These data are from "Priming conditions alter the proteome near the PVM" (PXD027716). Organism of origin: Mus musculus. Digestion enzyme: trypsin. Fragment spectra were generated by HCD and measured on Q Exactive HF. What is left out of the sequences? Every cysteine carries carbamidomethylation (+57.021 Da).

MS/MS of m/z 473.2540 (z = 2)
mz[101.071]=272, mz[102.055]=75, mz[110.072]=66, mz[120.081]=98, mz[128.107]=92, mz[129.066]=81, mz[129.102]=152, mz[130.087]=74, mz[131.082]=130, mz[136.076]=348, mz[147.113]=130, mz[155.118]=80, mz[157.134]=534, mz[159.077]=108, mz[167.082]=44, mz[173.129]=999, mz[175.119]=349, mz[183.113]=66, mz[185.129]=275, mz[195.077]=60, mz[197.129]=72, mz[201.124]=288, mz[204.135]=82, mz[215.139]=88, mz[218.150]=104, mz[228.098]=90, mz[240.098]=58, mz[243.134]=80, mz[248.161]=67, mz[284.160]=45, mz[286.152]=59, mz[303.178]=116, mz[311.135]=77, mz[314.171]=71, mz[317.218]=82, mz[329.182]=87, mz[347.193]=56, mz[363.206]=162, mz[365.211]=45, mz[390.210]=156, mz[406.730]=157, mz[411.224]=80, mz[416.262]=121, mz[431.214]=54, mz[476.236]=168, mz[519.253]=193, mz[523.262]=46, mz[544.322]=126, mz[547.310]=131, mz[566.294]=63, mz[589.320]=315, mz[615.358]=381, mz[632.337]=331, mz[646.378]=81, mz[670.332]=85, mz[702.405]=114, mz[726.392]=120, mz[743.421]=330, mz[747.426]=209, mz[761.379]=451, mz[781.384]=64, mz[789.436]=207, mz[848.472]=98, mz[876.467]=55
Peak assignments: y1 175.12, y2 303.18, y3 390.21, y4 519.25, y5 632.34, y6 761.38, b2 185.13, b3 314.17, y2-NH3 286.15, a2 157.13, Q immonium 101.07, E immonium 102.06
Proposed sequence: ALELESQR (secure)
Modifications: none | Cleavages seen: 6 of 7 | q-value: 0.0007 | From protein: Tumor necrosis factor alpha-induced protein 2 (Tnfaip2, Q61333) | Protein's organism: Mus musculus | Measured neutral mass: 944.493 Da | Stretches of unproven order: A1-L2